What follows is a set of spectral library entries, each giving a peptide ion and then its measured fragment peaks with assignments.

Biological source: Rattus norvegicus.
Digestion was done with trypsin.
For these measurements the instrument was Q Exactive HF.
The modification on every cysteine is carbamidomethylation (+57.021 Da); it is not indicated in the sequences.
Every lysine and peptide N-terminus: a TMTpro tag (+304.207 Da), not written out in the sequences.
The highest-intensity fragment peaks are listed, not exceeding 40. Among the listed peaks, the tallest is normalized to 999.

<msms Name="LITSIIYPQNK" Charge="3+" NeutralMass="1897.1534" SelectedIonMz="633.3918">
<m_z>110.071 115.087 120.081 136.076 198.124 226.119 230.170 305.215 323.225 338.209 388.288 392.247 418.299 451.320 531.383 565.363 614.420 676.397 683.441 693.422 701.452 719.462 755.437 773.448 789.472 790.474 804.551 814.536 831.546 832.546 945.631 953.537 1028.511 1087.585 1108.697 1114.602 1142.599 1736.890 1740.903 1898.027</m_z>
<h>68 58 48 395 45 132 42 97 38 69 71 32 181 241 159 384 62 107 160 180 471 597 30 163 36 999 116 332 31 630 373 133 91 62 52 31 45 69 75 104</h>
<ann>"" "" "" "immonium Y" "int(PQ-CO)" "int(PQ)" "" "intact tag" "" "" "" "" "b1" "y1" "b2" "y2" "b3-H2O" "y3-NH3" "" "y3" "b4-H2O" "b4" "" "y4-NH3" "" "y4" "a5" "b5-H2O" "" "b5" "b6" "y5" "" "" "b7" "" "" "" "" ""</ann>
</msms>
Match probability: 99%

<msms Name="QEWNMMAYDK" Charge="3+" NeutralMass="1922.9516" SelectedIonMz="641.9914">
<m_z>110.071 120.081 136.076 159.092 207.113 230.170 233.180 284.103 301.130 305.215 323.225 348.257 388.289 433.273 440.283 451.320 562.316 566.347 720.401 729.412 733.381 748.396 800.448 834.444 861.436 862.438 931.489 965.485 993.479 1102.589 1124.515 1258.673 1310.699 1340.703 1380.733 1481.782 1509.777 1622.862 1701.905 1860.031</m_z>
<h>220 102 305 256 57 85 55 52 73 120 175 57 69 185 80 489 493 438 89 380 117 309 284 86 45 999 84 64 524 56 43 44 47 62 99 70 296 62 45 61</h>
<ann>"" "" "immonium Y" "immonium W" "" "" "" "" "int(WN)" "intact tag" "" "" "" "b1" "" "y1" "b2" "y2" "a3" "y3" "" "b3" "y4" "a4" "" "b4" "y5" "a5" "b5" "" "b6" "" "" "" "" "" "" "" "" ""</ann>
</msms>
Match probability: 99%

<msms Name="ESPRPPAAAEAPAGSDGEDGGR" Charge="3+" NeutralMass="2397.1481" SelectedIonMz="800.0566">
<m_z>175.119 289.162 345.207 404.189 434.257 590.252 757.416 774.442 849.333 854.468 920.371 1017.422 1088.459 1150.566 1181.658 1282.709 1310.702 1353.741 1381.739 1549.825 1599.985 1606.847 1624.719 1648.771 1652.786 1808.908 1877.873 1948.862 1952.875 1964.903 1994.971 2109.999 2165.987 2219.998 2224.013 2238.019 2242.031 2267.018 2380.141 2398.154</m_z>
<h>18 115 15 17 14 115 29 24 20 12 19 81 41 13 12 16 81 19 82 18 44 13 66 22 33 70 19 14 20 47 16 61 20 63 56 411 315 61 27 999</h>
<ann>"y1" "y3" "" "y4" "b1" "y6" "b4-NH3" "b4" "y9" "b5-NH3" "y10" "y11" "y12" "" "b9" "a10" "b10" "a11" "b11" "b13" "" "b14" "y18" "" "" "b16" "y20" "" "" "y21" "b18" "b19" "" "" "" "" "" "" "" "precursor"</ann>
</msms>
Match probability: 99%